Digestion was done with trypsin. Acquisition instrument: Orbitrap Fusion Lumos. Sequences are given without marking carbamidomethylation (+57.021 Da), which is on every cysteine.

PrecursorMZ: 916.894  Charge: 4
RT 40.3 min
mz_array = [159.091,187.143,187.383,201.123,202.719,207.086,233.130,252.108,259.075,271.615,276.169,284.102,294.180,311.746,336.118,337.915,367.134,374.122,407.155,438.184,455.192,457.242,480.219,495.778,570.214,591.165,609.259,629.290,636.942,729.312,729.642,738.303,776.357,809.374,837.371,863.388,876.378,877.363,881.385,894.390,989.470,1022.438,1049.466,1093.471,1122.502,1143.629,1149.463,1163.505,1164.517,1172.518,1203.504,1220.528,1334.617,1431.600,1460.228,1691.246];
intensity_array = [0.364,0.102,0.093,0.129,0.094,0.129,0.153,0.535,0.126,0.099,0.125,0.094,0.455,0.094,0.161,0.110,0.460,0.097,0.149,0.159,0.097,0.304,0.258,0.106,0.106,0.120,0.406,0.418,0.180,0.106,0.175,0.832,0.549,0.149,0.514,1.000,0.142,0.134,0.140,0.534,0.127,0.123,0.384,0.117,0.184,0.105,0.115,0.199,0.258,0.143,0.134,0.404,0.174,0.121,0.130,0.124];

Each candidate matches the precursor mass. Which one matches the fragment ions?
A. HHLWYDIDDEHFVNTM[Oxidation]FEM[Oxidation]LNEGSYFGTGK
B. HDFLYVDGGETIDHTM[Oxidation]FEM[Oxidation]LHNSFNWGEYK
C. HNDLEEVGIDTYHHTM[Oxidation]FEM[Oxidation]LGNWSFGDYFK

Pick C, HNDLEEVGIDTYHHTM[Oxidation]FEM[Oxidation]LGNWSFGDYFK.

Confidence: 99%
Peak annotations:
mz,ion
159.09,imm. W
252.11,b2
276.17,y2-H2O
294.18,y2
336.12,internal-GDY
367.13,b3
407.16,internal-SFGD
438.18,internal-YHH
457.24,y3
480.22,b4
609.26,b5
629.29,y5
636.94,b16^3+
738.30,b6
776.36,y6
809.37,a7
837.37,b7
863.39,y7
876.38,b8-H2O
877.36,b8-NH3
881.39,b15^2+
894.39,b8
989.47,b9-H2O
1049.47,y8
1122.50,b10
1163.51,y9
1164.52,y9 13C
1203.50,y10-NH3
1220.53,y10